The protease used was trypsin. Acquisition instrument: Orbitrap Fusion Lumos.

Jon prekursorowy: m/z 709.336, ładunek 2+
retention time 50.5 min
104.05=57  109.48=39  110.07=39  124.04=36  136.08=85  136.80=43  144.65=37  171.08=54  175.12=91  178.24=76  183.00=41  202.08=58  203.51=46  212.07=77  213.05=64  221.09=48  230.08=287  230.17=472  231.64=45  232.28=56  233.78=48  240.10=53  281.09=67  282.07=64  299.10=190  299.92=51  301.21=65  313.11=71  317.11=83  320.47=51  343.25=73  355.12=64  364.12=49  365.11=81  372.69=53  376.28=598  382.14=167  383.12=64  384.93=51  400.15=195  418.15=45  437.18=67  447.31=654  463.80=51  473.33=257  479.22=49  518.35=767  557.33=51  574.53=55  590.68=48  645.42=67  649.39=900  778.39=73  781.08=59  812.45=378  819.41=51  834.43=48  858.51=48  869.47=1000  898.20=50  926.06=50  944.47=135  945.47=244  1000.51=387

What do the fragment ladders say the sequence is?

The precursor sits at m/z 709.336 with charge 2+, so the neutral mass is 1416.657 Da.

y series from the C-terminal end, starting value H2O + H+ (19.018):
y1 376.28: +357.26 = K(+229.16)
y2 447.31: +71.03 = A
y3 518.35: +71.04 = A
y4 649.39: +131.04 = M
y5 812.45: +163.06 = Y
y6 869.47: +57.02 = G
y7 1000.51: +131.04 = M
From the last y ion up to MH+: 417.15 = a stretch that the mass alone does not identify

In the b series, reading runs from the N-terminus and begins at a proton (1.007):
b2 230.08: +229.07 = a gap that fits D + N (order open)
b3 317.11: +87.03 = S

From b 317.11, y 1000.51 and the neutral mass: 101.05 = T

The steps fix [229.07 Da]STMGYMAAK(tmt), where a mass stands for residues that they leave open.

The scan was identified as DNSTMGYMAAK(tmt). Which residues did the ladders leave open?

229.07 = DN (calculated 229.070)
The peptide's calculated mass is 1416.658 Da.

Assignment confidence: 99%
Assigned peaks:
- imm M, 104.05
- imm Y, 136.08
- a2, 202.08
- b2-H2O, 212.07
- b2-NH3, 213.05
- GY internal, 221.09
- b2, 230.08
- whole tag, 230.17
- b3-H2O, 299.10
- b3, 317.11
- y1, 376.28
- b4-H2O, 400.15
- y2, 447.31
- y3, 518.35
- y4, 649.39
- y5, 812.45
- y6, 869.47
- y7, 1000.51